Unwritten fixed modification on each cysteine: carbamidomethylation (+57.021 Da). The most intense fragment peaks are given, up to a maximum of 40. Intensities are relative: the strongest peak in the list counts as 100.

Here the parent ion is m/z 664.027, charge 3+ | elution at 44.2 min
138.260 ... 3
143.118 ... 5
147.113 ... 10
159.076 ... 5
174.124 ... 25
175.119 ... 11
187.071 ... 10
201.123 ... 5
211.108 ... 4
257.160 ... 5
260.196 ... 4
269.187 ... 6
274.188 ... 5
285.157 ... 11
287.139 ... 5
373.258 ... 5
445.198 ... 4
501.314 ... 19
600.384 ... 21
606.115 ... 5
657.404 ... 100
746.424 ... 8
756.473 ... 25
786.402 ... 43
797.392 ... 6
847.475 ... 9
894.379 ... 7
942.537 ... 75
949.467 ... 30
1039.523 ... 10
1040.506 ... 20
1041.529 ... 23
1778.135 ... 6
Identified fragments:
- 175.119: y1
- 274.188: y2
- 373.258: y3
- 501.314: y4
- 600.384: y5
- 657.404: y6
- 756.473: y7
- 942.537: y9
- 786.402: b7
- 949.467: b8
- 257.160: y2-NH3
- 159.076: int(SA)
- 187.071: int(GE)
- 285.157: int(GVQ)
Proposed sequence: KIEESAQYVGEVGVQVVR
Probability correct: 99%
Intensity explained: 69% | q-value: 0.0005 | From protein: Ribonuclease Y (rny, O25455) | Residues: 500-517 | Neutral mass: 1989.059 Da | Order not shown by the fragments: K1-Q7, G10-E11

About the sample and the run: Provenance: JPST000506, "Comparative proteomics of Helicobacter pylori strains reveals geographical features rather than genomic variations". Sample conditions: organism: Helicobacter pylori. Digest: trypsin.